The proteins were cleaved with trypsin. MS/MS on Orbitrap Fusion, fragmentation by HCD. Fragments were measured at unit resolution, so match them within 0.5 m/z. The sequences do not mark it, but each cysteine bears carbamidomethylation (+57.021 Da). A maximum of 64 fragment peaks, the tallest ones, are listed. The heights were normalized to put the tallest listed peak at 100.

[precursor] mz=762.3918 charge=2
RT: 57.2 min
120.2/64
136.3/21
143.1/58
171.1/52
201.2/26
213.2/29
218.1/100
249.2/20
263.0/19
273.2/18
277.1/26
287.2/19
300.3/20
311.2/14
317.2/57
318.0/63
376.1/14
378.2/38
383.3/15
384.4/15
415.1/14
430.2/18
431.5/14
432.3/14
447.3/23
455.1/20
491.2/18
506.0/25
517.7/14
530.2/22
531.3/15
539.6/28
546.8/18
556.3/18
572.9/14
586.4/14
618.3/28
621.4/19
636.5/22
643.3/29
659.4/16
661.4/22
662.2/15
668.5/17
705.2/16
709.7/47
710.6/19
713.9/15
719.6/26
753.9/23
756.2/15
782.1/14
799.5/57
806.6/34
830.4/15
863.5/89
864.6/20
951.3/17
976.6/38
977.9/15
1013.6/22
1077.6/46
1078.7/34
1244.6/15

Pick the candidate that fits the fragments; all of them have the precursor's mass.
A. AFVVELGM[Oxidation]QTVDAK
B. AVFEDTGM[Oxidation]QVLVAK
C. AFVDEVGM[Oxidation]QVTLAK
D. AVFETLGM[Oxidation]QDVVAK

AVFETLGM[Oxidation]QDVVAK, option D.

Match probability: 99%
Labelled peaks: 218.1: y2, 317.2: y3, 659.4: y6, 806.6: y7, 863.5: y8, 432.3: y8(2+), 976.6: y9, 1077.6: y10, 539.6: y10(2+), 171.1: b2, 318.0: b3, 447.3: b4, 661.4: b6, 201.2: y2-NH3, 530.2: b5-H2O, 643.3: b6-H2O, 143.1: a2, 300.3: b3-H2O or y3-NH3, 120.2: imm F, 864.6: y8 iso1, 1078.7: y10 iso1